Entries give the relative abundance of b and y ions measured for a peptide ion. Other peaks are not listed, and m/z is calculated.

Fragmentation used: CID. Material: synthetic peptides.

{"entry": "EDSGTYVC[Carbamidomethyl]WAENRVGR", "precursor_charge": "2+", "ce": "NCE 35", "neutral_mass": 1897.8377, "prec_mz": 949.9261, "peak_mz": [574.275,601.353,623.809,705.341,755.865,784.825,801.433,827.891,885.405,1147.542], "ab": [10,50,10,20,10,50,10,999,180,20], "ion": ["y(9)^2","y(5)","y(10)^2","y(11)^2","y(12)^2","b(13)^2","y(7)","y(14)^2","y(15)^2","y(9)"]}

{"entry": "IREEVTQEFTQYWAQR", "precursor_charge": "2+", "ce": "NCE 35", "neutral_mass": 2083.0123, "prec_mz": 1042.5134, "peak_mz": [374.215,399.235,493.251,528.278,550.270,560.294,566.785,614.791,627.346,678.820,723.357,728.394,729.344,762.870,778.878,843.400,851.416,856.452,891.428,907.921,952.464,955.458,985.495,1099.532,1132.563,1228.575,1233.611,1356.633,1361.670,1457.681,1524.733,1556.749,1685.792,1710.812,1781.849,1814.834,1909.908], "ab": [125,125,42,333,83,333,42,42,166,83,458,291,125,166,125,83,375,624,125,125,416,166,999,833,208,500,250,250,291,749,500,416,291,250,166,291,541], "ion": ["y(3)","b(3)","b(8)^2","b(4)","y(8)^2","y(4)","b(9)^2","y(9)^2","b(5)","y(10)^2","y(5)","b(6)","y(11)^2","b(12)^2","y(12)^2","y(13)^2","y(6)","b(7)","b(14)^2","y(14)^2","y(7)","b(15)^2","b(8)","y(8)","b(9)","y(9)","b(10)","y(10)","b(11)","y(11)","b(12)","y(12)","y(13)","b(13)","b(14)","y(14)","b(15)"]}

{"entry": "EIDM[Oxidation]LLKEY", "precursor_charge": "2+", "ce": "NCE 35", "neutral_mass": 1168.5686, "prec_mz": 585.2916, "peak_mz": [182.081,243.134,311.124,358.161,406.715,430.233,439.219,464.228,494.755,505.196,520.770,552.303,618.280,665.387,731.364,812.422,859.459,927.449,988.502,1040.533], "ab": [329,45,182,272,68,45,999,148,659,45,45,216,102,91,420,68,272,182,568,23], "ion": ["y(1)","b(2)","y(2)","b(3)","y(6)^2","b(7)^2","y(3)","y(7)^2","b(8)^2","b(4)","y(8)^2","y(4)","b(5)","y(5)","b(6)","y(6)","b(7)","y(7)","b(8)","y(8)"]}

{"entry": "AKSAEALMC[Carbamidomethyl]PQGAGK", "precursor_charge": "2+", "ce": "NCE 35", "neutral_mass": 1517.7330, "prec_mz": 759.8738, "peak_mz": [275.171,287.171,332.193,336.190,358.208,359.171,424.691,460.251,481.233,481.725,487.251,516.752,530.252,557.304,558.288,581.273,616.792,658.310,660.308,671.372,686.821,717.335,724.355,802.413,848.375,961.459,962.443,1032.496,1059.496,1161.539,1187.555,1232.576,1244.576,1315.613,1319.608,1372.635], "ab": [25,37,136,12,62,173,12,62,37,25,222,62,62,950,555,25,49,49,25,555,49,999,271,469,950,925,962,654,12,284,148,148,49,136,469,62], "ion": ["y(3)","b(3)","y(4)","b(7)^2","b(4)","y(7)^2","y(8)^2","y(5)","y(9)^2","b(9)^2","b(5)","y(10)^2","b(10)^2","y(6)","b(6)","y(11)^2","y(12)^2","b(13)^2","y(13)^2","b(7)","b(14)^2","y(7)","y(14)^2","b(8)","y(8)","y(9)","b(9)","y(10)","b(10)","y(11)","b(11)","y(12)","b(12)","b(13)","y(13)","b(14)"]}

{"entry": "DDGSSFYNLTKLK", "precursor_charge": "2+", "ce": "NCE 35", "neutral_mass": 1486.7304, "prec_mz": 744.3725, "peak_mz": [231.061,260.197,288.083,375.115,388.292,440.269,489.340,513.803,557.319,600.835,602.424,609.215,629.346,686.859,716.466,772.278,879.530,886.321,999.405,1026.598,1100.453,1113.630,1200.662,1228.548,1257.684,1341.632], "ab": [20,60,30,40,40,10,110,20,120,100,90,20,999,500,220,20,360,20,50,240,40,220,20,30,30,120], "ion": ["b(2)","y(2)","b(3)","b(4)","y(3)","y(7)^2","y(4)","y(8)^2","y(9)^2","y(10)^2","y(5)","b(6)","y(11)^2","y(12)^2","y(6)","b(7)","y(7)","b(8)","b(9)","y(8)","b(10)","y(9)","y(10)","b(11)","y(11)","b(12)"]}

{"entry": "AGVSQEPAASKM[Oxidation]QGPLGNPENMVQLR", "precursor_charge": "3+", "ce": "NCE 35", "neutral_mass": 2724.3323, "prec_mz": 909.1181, "peak_mz": [288.203,416.262,443.225,445.232,493.758,515.330,550.779,572.267,635.832,646.370,651.311,669.320,679.822,684.359,712.869,728.348,740.357,760.413,776.899,784.891,811.394,813.401,850.416,870.423,889.456,898.427,957.980,983.470,986.509,993.498,1026.521,1029.017,1040.492,1077.543,1100.552,1106.012,1142.065,1155.546,1157.573,1173.557,1206.094,1219.576,1249.610,1270.657,1276.118,1301.615,1358.637,1367.710,1424.731], "ab": [10,30,20,10,30,30,20,80,10,20,10,10,30,60,30,30,40,50,30,70,100,40,60,180,140,100,160,30,330,70,30,50,40,999,70,20,130,80,140,30,70,20,90,10,40,20,20,30,10], "ion": ["y(2)","y(3)","b(5)","y(7)^2","y(8)^2","y(4)","y(9)^2","b(6)","y(11)^2","y(5)","b(13)^2","b(7)","b(14)^2","y(12)^2","y(13)^2","b(15)^2","b(8)","y(6)","y(14)^2","b(16)^2","b(9)","b(17)^2","y(15)^2","b(18)^2","y(7)","b(10)","y(17)^2","b(20)^2","y(8)","y(18)^2","b(11)","y(19)^2","b(21)^2","y(20)^2","y(9)","b(22)^2","y(21)^2","b(23)^2","y(10)","b(12)","y(22)^2","b(24)^2","y(23)^2","y(11)","b(25)^2","b(13)","b(14)","y(12)","y(13)"]}

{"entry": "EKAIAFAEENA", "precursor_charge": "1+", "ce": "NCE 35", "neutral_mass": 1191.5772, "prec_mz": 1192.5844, "peak_mz": [442.266,462.183,513.303,533.220,660.372,680.289,731.409,751.326,860.451,864.410,935.447,989.494,1063.542,1103.537], "ab": [10,20,80,40,210,180,280,210,549,150,100,919,170,999], "ion": ["b(4)","y(4)","b(5)","y(5)","b(6)","y(6)","b(7)","y(7)","b(8)","y(8)","y(9)","b(9)","y(10)","b(10)"]}

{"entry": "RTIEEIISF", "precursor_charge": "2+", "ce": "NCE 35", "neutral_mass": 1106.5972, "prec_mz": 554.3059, "peak_mz": [166.086,253.118,366.202,371.240,371.708,428.250,471.766,479.286,500.283,608.329,629.325,742.409,855.493,942.525], "ab": [140,599,130,70,20,240,899,50,30,20,50,290,999,300], "ion": ["y(1)","y(2)","y(3)","b(3)","b(6)^2","b(7)^2","b(8)^2","y(4)","b(4)","y(5)","b(5)","b(6)","b(7)","b(8)"]}